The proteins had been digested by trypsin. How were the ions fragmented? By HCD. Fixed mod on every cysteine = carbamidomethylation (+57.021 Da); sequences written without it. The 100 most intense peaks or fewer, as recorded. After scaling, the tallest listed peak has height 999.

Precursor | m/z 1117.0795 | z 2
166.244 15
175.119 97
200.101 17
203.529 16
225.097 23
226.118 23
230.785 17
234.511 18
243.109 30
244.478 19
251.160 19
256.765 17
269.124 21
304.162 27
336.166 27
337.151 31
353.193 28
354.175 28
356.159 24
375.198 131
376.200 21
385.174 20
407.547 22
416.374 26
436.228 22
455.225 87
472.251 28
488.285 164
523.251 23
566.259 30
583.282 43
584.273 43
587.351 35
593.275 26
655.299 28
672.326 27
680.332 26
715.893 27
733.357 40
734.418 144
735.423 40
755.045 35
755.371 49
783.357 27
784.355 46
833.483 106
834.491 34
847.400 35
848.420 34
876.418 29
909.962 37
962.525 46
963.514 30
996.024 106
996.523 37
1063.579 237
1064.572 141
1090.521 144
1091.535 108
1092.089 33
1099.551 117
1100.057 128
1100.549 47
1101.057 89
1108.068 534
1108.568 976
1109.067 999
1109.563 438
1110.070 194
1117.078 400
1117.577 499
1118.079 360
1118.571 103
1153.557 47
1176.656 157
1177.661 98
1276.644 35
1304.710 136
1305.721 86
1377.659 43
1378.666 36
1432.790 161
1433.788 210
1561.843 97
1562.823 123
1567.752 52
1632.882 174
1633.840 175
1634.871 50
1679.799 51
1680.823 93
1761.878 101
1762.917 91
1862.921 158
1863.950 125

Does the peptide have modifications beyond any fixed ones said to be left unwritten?
No, there is none to report.

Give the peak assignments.
175.12 y1 +R, 304.16 y2 +E, 375.20 y3 +A, 488.29 y4 +L, 587.35 y5 +V, 734.42 y6 +F, 833.48 y7 +V, 962.53 y8 +E, 1063.58 y9 +T, 1176.66 y10 +I, 1304.71 y11 +Q, 1432.79 y12 +Q, 1561.84 y13 +E, 1632.88 y14 +A, 1761.88 y15 +E, 1862.92 y16 +T, 996.02 y17^2 +K, 243.11 b2 +QN, 472.25 b4 +KT, 672.33 b6 +EA, 225.10 b2-H2O, 353.19 b3-H2O, 354.18 b3-NH3, 455.23 b4-NH3, 583.28 b5-H2O, 584.27 b5-NH3, 655.30 b6-NH3, 783.36 b7-H2O, 784.36 b7-NH3, 1153.56 b10-NH3, 1108.07 precursor-H2O^2, 1108.57 precursor-NH3^2, 1117.08 precursor^2, 376.20 y3 13C, 735.42 y6 13C, 834.49 y7 13C, 996.52 y17^2 13C, 1109.07 precursor-NH3^2 13C, 1109.56 precursor-NH3^2 13C2, 1110.07 precursor-NH3^2 13C3, 1117.58 precursor^2 13C, 1118.08 precursor^2 13C2, 1118.57 precursor^2 13C3, 1177.66 y10 13C, 1305.72 y11 13C, 1433.79 y12 13C

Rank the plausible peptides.
QNKTEAEQQITEVFVLAER - 0.99

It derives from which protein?
Proliferation marker protein Ki-67 (MKI67, P46013), residues 3096 to 3114.

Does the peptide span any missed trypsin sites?
1 left uncut: after K3.